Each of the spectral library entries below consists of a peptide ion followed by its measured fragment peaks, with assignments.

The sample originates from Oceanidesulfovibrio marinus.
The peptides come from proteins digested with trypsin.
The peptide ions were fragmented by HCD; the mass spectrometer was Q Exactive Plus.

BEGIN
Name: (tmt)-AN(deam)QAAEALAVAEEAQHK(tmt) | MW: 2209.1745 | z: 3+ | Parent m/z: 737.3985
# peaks
102.055; 67 <E immonium>
110.071; 118 <H immonium>
120.081; 176
175.119; 52
175.128; 59
176.160; 50
184.354; 169
184.365; 142
201.087; 128 <int. AE>
230.170; 604 <tag ion>
248.181; 97
257.170; 141 <y2++>
273.212; 192 <a1>
301.207; 999 <b1>
312.195; 47
312.686; 71 <y3-NH3++>
343.687; 108
356.718; 129 <y4++>
376.275; 442 <y1>
408.208; 352
412.234; 56 <y5-H2O++>
416.233; 114 <b2>
420.280; 146
421.239; 80 <y5++>
443.727; 632
448.275; 858
485.761; 76 <y6++>
500.269; 521
507.315; 70
513.334; 424 <y2>
521.280; 82 <y7++>
535.307; 721
535.787; 352
570.814; 76 <y8++>
576.355; 71
577.359; 92
578.352; 152
585.322; 102
588.333; 126
606.344; 943
615.329; 106 <b4>
620.839; 79
624.355; 349
641.392; 167 <y3>
643.370; 48
686.368; 94 <b5>
712.430; 159 <y4>
719.429; 266
731.397; 56 <parent-H2O+++>
815.408; 139 <b6>
841.475; 137 <y5>
859.432; 53
886.447; 369 <b7>
970.506; 133 <y6>
971.522; 59
999.534; 157 <b8>
1027.534; 53
1041.553; 201 <y7>
1070.567; 184 <b9>
1140.624; 70 <y8>
1169.637; 78 <b10>
1211.661; 74 <y9>
1301.758; 65
1302.755; 96
END
Confidence: high

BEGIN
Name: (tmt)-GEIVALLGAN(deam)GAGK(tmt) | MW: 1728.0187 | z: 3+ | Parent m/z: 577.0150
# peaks
110.072; 12
120.081; 19
145.061; 13
149.045; 78
167.055; 108
169.133; 54
171.112; 23
175.119; 20
183.149; 67
197.128; 33
199.107; 18
211.144; 295
221.084; 160
222.085; 13
225.042; 25
230.170; 41 <tag ion>
239.095; 357
244.092; 17
248.180; 15
268.978; 29
281.050; 45
282.217; 50
285.009; 209
286.009; 18
294.180; 13
299.061; 306
303.019; 14
310.212; 139
314.697; 13
338.695; 16 <y5++>
344.975; 51
350.215; 44
355.069; 999
373.080; 40
374.213; 14 <y6++>
376.275; 46 <y1>
400.983; 46
406.757; 40
415.036; 91
418.240; 15
418.994; 103
421.756; 13
422.259; 45
433.296; 154 <y2>
463.301; 19
489.054; 20
491.807; 13
504.334; 65 <y3>
529.318; 23 <b3>
531.324; 21
561.354; 49 <y4>
628.387; 50 <b4>
645.413; 14
676.382; 79 <y5>
699.423; 153 <b5>
746.461; 21
747.419; 12 <y6>
804.439; 40 <y7>
812.507; 116 <b6>
842.509; 90
843.512; 250
925.595; 14 <b7>
942.580; 32
982.608; 12 <b8>
END
Confidence: high

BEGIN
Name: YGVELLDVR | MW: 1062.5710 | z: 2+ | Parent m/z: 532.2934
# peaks
102.055; 111 <E immonium>
104.053; 496
110.071; 208
119.049; 37
120.081; 934
136.075; 937 <Y immonium>
148.075; 42
156.077; 40
157.097; 51
158.092; 43 <y1-NH3>
173.128; 38
175.119; 242 <y1>
185.164; 45
193.097; 88 <a2>
199.180; 62
201.123; 101
215.139; 65
221.000; 51
221.092; 481 <b2>
227.175; 38
229.118; 133
230.170; 180
248.180; 92
253.129; 40
257.159; 40 <y2-NH3>
262.655; 43
265.168; 38
274.187; 999 <y2>
275.138; 50
279.165; 117
286.139; 97 <int. GVE>
316.202; 36
320.124; 207
320.158; 90 <b3>
374.170; 44
376.275; 278
389.213; 95 <y3>
405.212; 50
427.249; 125
433.297; 125
458.255; 166
489.359; 58
495.782; 47
502.297; 152 <y4>
504.788; 39
507.315; 68
529.328; 41
534.343; 78
544.326; 69
557.323; 164
615.382; 258 <y5>
658.375; 51
686.366; 898
726.415; 42 <y6-H2O>
744.424; 348 <y6>
770.461; 46
805.439; 143
832.432; 38
833.434; 802
843.492; 88 <y7>
852.502; 42
900.514; 244 <y8>
936.482; 68
964.474; 179
END
Confidence: high